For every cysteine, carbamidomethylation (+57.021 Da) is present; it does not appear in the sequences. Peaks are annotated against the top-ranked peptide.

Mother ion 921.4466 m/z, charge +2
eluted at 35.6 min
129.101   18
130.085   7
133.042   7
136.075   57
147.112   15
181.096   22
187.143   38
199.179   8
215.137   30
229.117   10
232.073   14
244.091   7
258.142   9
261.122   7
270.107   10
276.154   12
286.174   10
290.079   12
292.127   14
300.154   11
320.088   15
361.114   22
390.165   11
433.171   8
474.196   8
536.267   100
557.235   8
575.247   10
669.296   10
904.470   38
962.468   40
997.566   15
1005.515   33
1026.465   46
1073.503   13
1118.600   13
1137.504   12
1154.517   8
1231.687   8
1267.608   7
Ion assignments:
y1 +K: 147.112
y2 +E: 276.154
y4 +PY: 536.267
y8: 904.470
y9 +T: 1005.515
y10 +I: 1118.600
y11 +L: 1231.687
b2 +YQ: 292.127
y1-H2O: 129.101
y1-NH3: 130.085
y2-H2O: 258.142
int QD: 244.091
int M[Oxidation]L: 261.122
int TPT: 300.154
int DGM[Oxidation]: 320.088
int PYE: 390.165
int DGM[Oxidation]L: 433.171
imm. Y: 136.075
Suggested sequence: YQDGM[Oxidation]LITPTGIPYEK
Chance of being right: 90%
Modified residues: oxidation on M5
Calculated monoisotopic mass: 1840.8917 Da
Intensity explained: 52%
Bond coverage: 8 of 15
Precursor neutral mass: 1840.879 Da
Residues the ladder does not order: Y1-Q2, D3-M5, P9-I12, P13-Y14
Probable co-eluting peptide: TIACEIQPM[Oxidation]LCGSAFK/2 at m/z 921.44, with b2 215.137, b3 286.174, b5 575.247, y6 669.296, y9 1026.465, y10 1154.517, y11 1267.608

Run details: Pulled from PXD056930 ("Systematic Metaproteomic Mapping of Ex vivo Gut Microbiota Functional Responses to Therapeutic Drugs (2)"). Recorded for this sample: organism: human gut metagenome; material: feces (ex vivo cultured gut microbiota). Digestion of the proteins employed trypsin. Spectra were acquired by HCD fragmentation; the instrument was Orbitrap Exploris 480.